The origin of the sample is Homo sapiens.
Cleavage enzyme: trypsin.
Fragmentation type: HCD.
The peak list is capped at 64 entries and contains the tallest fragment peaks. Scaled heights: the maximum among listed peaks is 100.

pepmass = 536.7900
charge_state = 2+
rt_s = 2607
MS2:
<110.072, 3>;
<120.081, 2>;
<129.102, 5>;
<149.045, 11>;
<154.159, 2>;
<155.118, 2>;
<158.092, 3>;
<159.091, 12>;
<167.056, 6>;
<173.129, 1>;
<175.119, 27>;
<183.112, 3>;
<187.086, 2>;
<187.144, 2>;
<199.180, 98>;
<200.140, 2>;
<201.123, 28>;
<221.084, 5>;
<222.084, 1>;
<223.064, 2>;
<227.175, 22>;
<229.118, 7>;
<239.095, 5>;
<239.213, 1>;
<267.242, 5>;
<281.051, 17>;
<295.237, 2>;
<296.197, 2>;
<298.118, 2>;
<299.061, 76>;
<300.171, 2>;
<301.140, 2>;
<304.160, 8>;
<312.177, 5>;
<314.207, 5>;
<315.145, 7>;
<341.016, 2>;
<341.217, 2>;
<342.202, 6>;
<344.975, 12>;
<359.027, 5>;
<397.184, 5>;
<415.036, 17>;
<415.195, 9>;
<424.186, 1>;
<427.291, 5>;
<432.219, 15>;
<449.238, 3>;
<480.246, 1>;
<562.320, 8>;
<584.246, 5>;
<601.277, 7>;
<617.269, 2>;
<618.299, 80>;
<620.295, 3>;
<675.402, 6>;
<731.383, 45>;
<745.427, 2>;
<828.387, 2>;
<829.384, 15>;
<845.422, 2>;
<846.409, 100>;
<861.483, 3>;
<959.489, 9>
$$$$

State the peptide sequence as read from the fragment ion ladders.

The neutral mass of the precursor (m/z 536.7900, 2+) is 1071.565 Da.

From the C-terminus, the y series, with water plus one proton (19.018) as its origin:
y1 175.119: +156.101 = R
y2 304.160: +129.041 = E
y3 432.219: +128.059 = Q
y4 618.299: +186.080 = W
y5 731.383: +113.084 = L/I
y6 846.409: +115.026 = perhaps D
y7 959.489: +113.080 = L/I
Step from the last y ion to MH+: 113.08 = L/I

b series read N-terminus first; origin at a proton (1.007):
b2 227.175: +226.168 = perhaps L/I + L/I
b3 342.202: +115.027 = perhaps D

These singly charged ions give only part of the sequence: LL[gap 115.027]LWQER. Read L as L or I.

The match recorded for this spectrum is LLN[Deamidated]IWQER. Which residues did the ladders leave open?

- N[Deamidated]: calculated 115.027, observed 115.027
Peptide mass: 1071.571 Da (calculated).

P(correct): 99%
Assigned peaks: 158.09 is y1-NH3, 159.09 is immonium W, 175.12 is y1, 199.18 is a2, 201.12 is internal LN[Deamidated]-CO, 227.18 is b2, 229.12 is internal LN[Deamidated], 300.17 is internal IW, 301.14 is y4-NH3^2+, 304.16 is y2, 314.21 is a3, 315.15 is internal WQ, 342.20 is b3, 415.20 is y3-NH3, 432.22 is y3, 480.25 is y7^2+, 601.28 is y4-NH3, 618.30 is y4, 731.38 is y5, 829.38 is y6-NH3, 846.41 is y6, 959.49 is y7